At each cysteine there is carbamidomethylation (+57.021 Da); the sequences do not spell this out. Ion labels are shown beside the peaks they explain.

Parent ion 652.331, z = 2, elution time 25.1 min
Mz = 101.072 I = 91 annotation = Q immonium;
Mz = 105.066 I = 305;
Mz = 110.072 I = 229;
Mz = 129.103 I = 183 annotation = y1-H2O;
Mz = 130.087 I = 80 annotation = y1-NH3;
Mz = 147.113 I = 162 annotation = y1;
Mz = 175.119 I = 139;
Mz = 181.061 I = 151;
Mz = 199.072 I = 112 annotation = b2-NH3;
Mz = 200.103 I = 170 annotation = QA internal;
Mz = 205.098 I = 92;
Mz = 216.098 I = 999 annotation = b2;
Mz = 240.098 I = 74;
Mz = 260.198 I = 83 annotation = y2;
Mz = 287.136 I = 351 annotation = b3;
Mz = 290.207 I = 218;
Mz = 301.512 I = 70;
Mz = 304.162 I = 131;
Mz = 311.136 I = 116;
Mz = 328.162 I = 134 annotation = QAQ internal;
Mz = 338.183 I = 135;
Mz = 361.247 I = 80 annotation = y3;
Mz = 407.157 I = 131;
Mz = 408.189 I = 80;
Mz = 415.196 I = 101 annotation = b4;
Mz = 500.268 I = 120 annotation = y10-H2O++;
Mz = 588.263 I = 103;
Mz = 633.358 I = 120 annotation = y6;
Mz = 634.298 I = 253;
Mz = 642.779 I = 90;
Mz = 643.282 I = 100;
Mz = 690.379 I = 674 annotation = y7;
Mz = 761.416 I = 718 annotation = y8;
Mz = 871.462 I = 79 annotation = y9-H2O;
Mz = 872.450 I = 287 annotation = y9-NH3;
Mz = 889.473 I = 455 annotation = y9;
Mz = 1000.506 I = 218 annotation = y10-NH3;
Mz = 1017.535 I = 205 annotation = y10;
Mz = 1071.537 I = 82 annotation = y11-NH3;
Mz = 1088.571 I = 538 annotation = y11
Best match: SQAQQAGGSQTLK
Match confidence: 0.99
Modified residues: none | Elemental formula: C52H90N18O21 | Calculated monoisotopic mass: 1302.6528 Da | Neutral mass: 1302.647 Da | Cleavage: one end was not made by the enzyme

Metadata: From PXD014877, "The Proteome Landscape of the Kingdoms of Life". Proteolysis: trypsin. The instrument was Q Exactive, and the fragmentation method was HCD.